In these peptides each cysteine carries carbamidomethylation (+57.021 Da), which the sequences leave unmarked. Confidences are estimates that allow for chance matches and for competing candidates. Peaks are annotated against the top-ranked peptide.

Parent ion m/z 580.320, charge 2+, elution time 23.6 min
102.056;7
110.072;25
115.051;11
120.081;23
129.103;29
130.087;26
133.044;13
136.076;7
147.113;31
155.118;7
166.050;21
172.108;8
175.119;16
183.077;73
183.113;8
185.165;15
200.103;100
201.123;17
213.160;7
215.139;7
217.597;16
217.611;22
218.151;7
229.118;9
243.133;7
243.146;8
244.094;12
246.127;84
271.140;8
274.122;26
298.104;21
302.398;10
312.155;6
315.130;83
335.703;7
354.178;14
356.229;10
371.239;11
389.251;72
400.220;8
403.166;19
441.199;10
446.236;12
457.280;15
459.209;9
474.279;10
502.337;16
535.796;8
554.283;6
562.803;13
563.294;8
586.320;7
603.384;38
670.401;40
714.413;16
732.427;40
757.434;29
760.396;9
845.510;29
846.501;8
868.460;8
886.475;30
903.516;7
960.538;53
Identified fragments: 147.113 = y1 | 389.251 = y2 | 502.337 = y3 | 603.384 = y4 | 732.427 = y5 | 845.510 = y6 | 960.538 = y7 | 200.103 = b2 | 315.130 = b3 | 129.103 = y1-18 | 130.087 = y1-17 | 371.239 = y2-18 | 714.413 = y5-18 | 535.796 = y8-18(2+) | 183.077 = b2-17 | 298.104 = b3-17 | 172.108 = a2 | 201.123 = DI-28 internal | 215.139 = TL internal | 229.118 = DI internal | 243.133 = IE internal | 244.094 = QD internal | 356.229 = LK[GG] internal | 457.280 = TLK[GG] internal | 459.209 = DIET internal | 586.320 = ETLK[GG] internal | 102.056 = immonium E
Rank 1: AQDIETLK[GG]K
ID confidence: 0.99
Formula: C49H86N14O18
Bonds covered: 7 of 8
From protein: Transcription elongation factor SPT6 (SUPT6H, Q7KZ85)
Organism: Homo sapiens

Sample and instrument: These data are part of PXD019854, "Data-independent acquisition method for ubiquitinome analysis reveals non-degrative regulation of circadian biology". The biological source of the sample is Homo sapiens. Sample conditions: strain: U2OS; material: cells; treatment: MG132 (proteasome inhibitor); dose: 10 µM; time: 4 h; medium: DMEM with 10% fetal bovine serum; extract: diGly (K-ε-GG) antibody enrichment; fraction: pool P1. The proteins had been digested by trypsin. Note that the data were acquired on Q Exactive with HCD fragmentation.